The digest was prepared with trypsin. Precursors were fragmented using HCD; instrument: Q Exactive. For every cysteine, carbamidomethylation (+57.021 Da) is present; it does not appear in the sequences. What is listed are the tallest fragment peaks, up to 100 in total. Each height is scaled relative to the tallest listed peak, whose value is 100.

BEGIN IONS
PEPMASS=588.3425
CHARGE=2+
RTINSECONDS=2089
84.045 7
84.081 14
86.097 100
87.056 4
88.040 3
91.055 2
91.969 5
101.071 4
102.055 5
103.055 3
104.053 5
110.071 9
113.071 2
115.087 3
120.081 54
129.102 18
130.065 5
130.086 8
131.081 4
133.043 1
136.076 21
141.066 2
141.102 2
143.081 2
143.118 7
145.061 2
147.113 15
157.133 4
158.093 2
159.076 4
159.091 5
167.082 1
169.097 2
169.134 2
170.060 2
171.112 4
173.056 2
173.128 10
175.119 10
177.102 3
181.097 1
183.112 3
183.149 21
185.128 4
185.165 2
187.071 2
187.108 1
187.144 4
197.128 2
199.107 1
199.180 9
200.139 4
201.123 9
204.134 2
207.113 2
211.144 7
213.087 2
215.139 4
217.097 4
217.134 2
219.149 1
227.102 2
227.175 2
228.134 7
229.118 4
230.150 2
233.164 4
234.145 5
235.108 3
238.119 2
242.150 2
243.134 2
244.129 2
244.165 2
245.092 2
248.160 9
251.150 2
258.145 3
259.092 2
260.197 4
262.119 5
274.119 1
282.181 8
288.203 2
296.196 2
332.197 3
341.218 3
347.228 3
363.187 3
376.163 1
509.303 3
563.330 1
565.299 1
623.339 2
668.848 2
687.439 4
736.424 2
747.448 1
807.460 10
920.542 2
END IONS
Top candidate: GTPIALFIDTK [fairly high, 90%]
Mods: none
Elemental formula: C55H90N12O16
Theoretical neutral mass: 1174.6598 Da
Share of listed intensity explained: 58%
Residues whose order the peaks leave open: G1-T2, F7-I8
Interpreted peaks: 147.113 [y1 +K], 248.160 [y2 +T], 363.187 [y3 +D], 623.339 [y5 +FI], 736.424 [y6 +L], 807.460 [y7 +A], 920.542 [y8 +I], 509.303 [y9^2 +P], 159.076 [b2 +GT], 129.102 [y1-H2O], 130.086 [y1-NH3], 230.150 [y2-H2O], 141.066 [b2-H2O], 238.119 [b3-H2O], 131.081 [a2], 228.134 [a3], 157.133 [internal-IA-CO], 171.112 [internal-TP-CO], 181.097 [internal-TP-H2O], 183.149 [internal-PI-CO], 185.128 [internal-IA], 199.107 [internal-TP], 201.123 [internal-ID-CO], 211.144 [internal-PI], 229.118 [internal-ID], 282.181 [internal-PIA], 332.197 [internal-ALF], 84.081 [K-NH3 immonium], 86.097 [L/I immonium], 88.040 [D immonium], 120.081 [F immonium]